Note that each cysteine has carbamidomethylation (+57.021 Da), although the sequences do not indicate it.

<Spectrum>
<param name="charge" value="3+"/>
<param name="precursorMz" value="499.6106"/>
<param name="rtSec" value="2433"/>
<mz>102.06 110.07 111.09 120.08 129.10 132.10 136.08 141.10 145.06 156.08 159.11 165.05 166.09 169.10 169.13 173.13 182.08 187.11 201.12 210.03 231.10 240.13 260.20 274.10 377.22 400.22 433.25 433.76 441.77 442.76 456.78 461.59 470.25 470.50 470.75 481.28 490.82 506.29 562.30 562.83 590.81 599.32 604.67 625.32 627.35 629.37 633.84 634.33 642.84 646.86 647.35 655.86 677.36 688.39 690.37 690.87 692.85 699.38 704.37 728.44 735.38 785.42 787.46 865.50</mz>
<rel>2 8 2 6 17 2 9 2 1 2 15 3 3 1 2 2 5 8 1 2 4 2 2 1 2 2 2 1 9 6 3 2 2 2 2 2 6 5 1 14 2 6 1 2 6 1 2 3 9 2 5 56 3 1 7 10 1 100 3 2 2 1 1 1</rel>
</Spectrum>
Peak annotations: y12++ 699.38, y11++ 655.86, a2 159.11, y9++ 562.83, y12-NH3++ 690.87, y7++ 441.77, immonium H 110.07, b2 187.11, y12-H2O++ 690.37, y10++ 627.35, y8++ 506.29, y11-NH3++ 647.35, y1 132.10, int VT-CO 173.13, immonium E 102.06, y6-NH3 728.44, y7-NH3++ 433.25, y11-H2O++ 646.86, int SGE 274.10, y5-NH3 629.37, int VT 201.12, int SG 145.06, y7-NH3 865.50, b2-H2O 169.10
Call: VSGELEHVTRRTL (confidence 0.99)
Modified residues: none
Molecular formula: C63H109N21O21
Theoretical neutral mass: 1495.8107 Da
Mass error: -0.5 ppm
Backbone bonds with an ion: 7 of 12
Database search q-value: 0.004
Protein: ATP-dependent 6-phosphofructokinase, liver type (PFKL, P17858)
Location: 762-774

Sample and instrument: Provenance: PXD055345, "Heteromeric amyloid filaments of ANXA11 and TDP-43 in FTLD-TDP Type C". Organism(s): Homo sapiens. Sample conditions: material: prefrontal cortex, sarkosyl-insoluble filament extract; clinical group: FTLD-TDP type C; extract: sarkosyl-insoluble, chymotrypsin digest; fraction: 4. The protease here was chymotrypsin. The peptide ions were fragmented by HCD; the mass spectrometer was Q Exactive Plus.